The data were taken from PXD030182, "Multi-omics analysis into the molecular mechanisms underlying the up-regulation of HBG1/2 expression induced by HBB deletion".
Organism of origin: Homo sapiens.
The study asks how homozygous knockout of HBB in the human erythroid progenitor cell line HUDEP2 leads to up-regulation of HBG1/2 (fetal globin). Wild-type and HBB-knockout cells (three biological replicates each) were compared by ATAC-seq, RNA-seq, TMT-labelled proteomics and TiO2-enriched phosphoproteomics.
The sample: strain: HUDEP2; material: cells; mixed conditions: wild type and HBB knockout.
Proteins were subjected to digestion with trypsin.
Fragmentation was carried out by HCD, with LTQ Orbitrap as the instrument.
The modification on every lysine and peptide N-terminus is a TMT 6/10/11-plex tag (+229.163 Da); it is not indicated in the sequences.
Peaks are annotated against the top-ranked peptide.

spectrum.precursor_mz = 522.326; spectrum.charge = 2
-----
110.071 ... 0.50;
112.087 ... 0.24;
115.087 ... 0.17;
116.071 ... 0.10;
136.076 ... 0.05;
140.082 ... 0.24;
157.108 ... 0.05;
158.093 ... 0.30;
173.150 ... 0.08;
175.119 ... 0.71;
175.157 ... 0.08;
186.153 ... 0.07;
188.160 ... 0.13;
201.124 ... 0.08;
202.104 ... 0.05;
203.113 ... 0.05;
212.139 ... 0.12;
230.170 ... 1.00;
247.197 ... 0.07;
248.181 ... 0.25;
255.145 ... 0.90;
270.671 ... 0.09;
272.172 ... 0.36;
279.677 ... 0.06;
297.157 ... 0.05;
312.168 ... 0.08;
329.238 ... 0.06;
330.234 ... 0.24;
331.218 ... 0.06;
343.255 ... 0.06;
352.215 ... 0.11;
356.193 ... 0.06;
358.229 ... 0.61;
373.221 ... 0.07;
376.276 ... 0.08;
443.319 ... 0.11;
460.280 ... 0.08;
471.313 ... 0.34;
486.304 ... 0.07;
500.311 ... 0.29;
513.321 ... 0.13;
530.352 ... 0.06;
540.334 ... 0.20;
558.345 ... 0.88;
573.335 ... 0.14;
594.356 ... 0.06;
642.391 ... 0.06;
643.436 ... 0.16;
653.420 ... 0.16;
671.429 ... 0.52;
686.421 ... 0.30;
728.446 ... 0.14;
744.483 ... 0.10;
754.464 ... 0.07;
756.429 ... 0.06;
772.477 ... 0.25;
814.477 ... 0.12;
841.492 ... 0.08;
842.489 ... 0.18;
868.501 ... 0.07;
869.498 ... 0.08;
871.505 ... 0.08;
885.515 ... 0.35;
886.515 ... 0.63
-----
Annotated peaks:
175.119 → y1+ +R
272.172 → y2+ +P
373.221 → y3+ +T
486.304 → y4+ +L
573.335 → y5+ +S
686.421 → y6+ +L
358.229 → b1+ +Q
471.313 → b2+ +L
558.345 → b3+ +S
671.429 → b4+ +L
772.477 → b5+ +T
157.108 → y1-H2O+
158.093 → y1-NH3+
255.145 → y2-NH3+
356.193 → y3-NH3+
540.334 → b3-H2O+
653.420 → b4-H2O+
754.464 → b5-H2O+
330.234 → a1+
443.319 → a2+
530.352 → a3+
643.436 → a4+
744.483 → a5+
513.321 → prec-H2O++
201.124 → int. LS
112.087 → imm R-NH3
230.170 → whole tag
First choice: QLSLTPR
Posterior probability: 0.99
Modifications: only the fixed ones
Matched intensity: 62%
Backbone bonds with an ion: 6 of 6
Source protein: Large ribosomal subunit protein mL39 (MRPL39, Q9NYK5)
Location: 55-61
Species: Homo sapiens